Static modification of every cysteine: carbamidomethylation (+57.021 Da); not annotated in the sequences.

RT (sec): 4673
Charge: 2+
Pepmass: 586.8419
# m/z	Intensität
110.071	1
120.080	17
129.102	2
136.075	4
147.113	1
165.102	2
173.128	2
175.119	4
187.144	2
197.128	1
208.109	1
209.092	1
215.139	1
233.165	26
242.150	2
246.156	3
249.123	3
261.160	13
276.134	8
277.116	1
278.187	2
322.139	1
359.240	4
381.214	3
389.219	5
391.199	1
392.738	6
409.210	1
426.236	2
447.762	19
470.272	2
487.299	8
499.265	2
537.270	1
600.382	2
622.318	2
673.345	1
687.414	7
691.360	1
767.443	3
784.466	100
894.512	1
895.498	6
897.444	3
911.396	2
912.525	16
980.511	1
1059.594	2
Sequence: LFQPSIQLAR, confident
Formula: C54H89N15O14
Mass error: -1.8 ppm
Bonds covered: 9 of 9
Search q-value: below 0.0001
Order not shown by the fragments: none
What each peak is: y7 (784.466); a2 (233.165); y8-H2O²⁺ (447.762); imm. F (120.080); y8 (912.525); b2 (261.160); FQ internal (276.134); y4 (487.299); y6 (687.414); y8-NH3 (895.498); y7²⁺ (392.738); b3 (389.219); y1 (175.119); y3 (359.240); y2 (246.156); y7-NH3 (767.443); y5 (600.382); QPSI internal (426.236); IQ internal (242.150); y9 (1059.594); y4-NH3 (470.272); y8-H2O (894.512)

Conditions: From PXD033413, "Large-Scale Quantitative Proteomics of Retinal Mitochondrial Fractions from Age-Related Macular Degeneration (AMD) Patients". Species: Homo sapiens. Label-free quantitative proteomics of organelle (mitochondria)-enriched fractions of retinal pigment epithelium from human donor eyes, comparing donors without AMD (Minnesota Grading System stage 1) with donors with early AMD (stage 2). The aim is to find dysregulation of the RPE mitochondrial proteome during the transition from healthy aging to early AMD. Sample conditions: material: retinal pigment epithelium, organelle-enriched fraction; clinical group: early AMD (Minnesota Grading System stage 2). Proteins were cut into peptides with trypsin. MS used: Orbitrap Fusion Lumos.